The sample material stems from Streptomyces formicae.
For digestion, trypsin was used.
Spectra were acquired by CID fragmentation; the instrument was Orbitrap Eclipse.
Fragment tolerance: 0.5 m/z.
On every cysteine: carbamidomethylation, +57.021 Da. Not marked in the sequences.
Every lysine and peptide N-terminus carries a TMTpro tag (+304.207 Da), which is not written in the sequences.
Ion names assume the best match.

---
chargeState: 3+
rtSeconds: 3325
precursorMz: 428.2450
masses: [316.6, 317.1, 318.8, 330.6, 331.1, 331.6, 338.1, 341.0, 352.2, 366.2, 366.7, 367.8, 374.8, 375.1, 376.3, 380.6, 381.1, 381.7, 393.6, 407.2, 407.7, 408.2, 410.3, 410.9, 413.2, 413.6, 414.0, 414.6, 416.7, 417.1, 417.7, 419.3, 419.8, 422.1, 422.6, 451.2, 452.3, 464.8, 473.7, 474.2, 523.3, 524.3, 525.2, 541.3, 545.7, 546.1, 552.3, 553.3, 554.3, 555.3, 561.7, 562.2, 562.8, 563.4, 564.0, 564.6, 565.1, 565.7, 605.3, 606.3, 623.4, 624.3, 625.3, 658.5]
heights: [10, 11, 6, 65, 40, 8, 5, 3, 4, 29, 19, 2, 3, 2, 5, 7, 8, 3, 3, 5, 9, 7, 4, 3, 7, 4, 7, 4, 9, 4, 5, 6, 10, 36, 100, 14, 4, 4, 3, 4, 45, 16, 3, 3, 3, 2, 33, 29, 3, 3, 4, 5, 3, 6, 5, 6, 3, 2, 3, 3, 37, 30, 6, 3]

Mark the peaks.
y_2 +YR 338.1; y_3 +L 451.2; y_4 +T 552.3; y_5 +A 623.4; y_6 2+ +H 381.1; b_1 +A 376.3; b_2 +F 523.3; b_3 2+ +H 330.6; b_4 2+ +A 366.2; b_5 2+ +T 416.7; b_5-H2O 2+ 407.7; precursor-H2O 3+ 422.6; y_3 iso1 452.3; b_2 iso1 524.3

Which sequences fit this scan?
AFHATLYR 0.99

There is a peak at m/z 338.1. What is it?
For m/z 338.1, the assignment is y_2: the last 2 residues (YR), charge 1+.

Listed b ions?
b1, b2, b3, b4 and b5.